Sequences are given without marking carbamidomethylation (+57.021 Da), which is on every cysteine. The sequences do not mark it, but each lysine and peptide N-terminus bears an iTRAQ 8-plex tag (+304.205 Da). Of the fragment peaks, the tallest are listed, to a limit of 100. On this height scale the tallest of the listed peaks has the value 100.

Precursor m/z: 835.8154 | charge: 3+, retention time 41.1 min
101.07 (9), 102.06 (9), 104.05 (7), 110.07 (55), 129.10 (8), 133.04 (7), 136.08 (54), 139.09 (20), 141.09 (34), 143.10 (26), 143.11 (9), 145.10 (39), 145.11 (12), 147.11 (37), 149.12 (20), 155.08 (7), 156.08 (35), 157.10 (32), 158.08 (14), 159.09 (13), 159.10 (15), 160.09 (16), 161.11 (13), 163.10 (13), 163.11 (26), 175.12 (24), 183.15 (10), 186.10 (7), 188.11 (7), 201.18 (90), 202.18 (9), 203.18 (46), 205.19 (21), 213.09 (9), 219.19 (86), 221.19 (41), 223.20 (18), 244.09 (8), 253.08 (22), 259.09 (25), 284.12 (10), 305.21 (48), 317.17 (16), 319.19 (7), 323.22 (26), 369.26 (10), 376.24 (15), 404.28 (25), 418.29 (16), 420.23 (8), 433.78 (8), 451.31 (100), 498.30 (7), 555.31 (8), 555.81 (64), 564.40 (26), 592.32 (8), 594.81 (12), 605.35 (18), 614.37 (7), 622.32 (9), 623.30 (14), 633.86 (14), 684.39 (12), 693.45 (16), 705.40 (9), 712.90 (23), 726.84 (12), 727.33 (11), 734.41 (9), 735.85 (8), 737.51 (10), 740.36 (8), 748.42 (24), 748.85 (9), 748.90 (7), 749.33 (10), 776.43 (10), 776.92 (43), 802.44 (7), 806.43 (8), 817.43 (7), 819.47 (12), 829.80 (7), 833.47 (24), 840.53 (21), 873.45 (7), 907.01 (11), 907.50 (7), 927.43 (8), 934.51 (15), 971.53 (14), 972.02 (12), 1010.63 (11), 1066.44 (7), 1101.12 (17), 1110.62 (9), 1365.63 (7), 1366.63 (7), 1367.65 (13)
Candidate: KEEDVGTGAGLFEIK
Certainty: firm
Could also be: n/a
Share of listed intensity explained: 25%
Backbone bonds with an ion: 14 of 14
Taxon: Penaeus vannamei
Measured neutral mass: 2504.424 Da
Peptide ends: one end was not made by the enzyme
Stretches of unproven order: none
Fragment ions:
451.31	y(1) +K
564.40	y(2) +I
693.45	y(3) +E
840.53	y(4) +F
1010.63	y(6) +GL
737.51	b(1) +K
369.26	b(1)(2+)
433.78	b(2)(2+) +E
498.30	b(3)(2+) +E
1110.62	b(4) +D
555.81	b(4)(2+)
605.35	b(5)(2+) +V
633.86	b(6)(2+) +G
684.39	b(7)(2+) +T
712.90	b(8)(2+) +G
748.42	b(9)(2+) +A
776.92	b(10)(2+) +G
833.47	b(11)(2+) +L
907.01	b(12)(2+) +F
971.53	b(13)(2+) +E
829.80	p-H2O(3+)
102.06	imm(E)

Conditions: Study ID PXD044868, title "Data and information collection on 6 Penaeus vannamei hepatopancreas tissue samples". The sample originates from Penaeus vannamei. Conditions of this sample: material: hepatopancreas; treatment: white spot syndrome virus infection; time: 12 h post infection. Digest: trypsin. Source instrument: Q Exactive HF.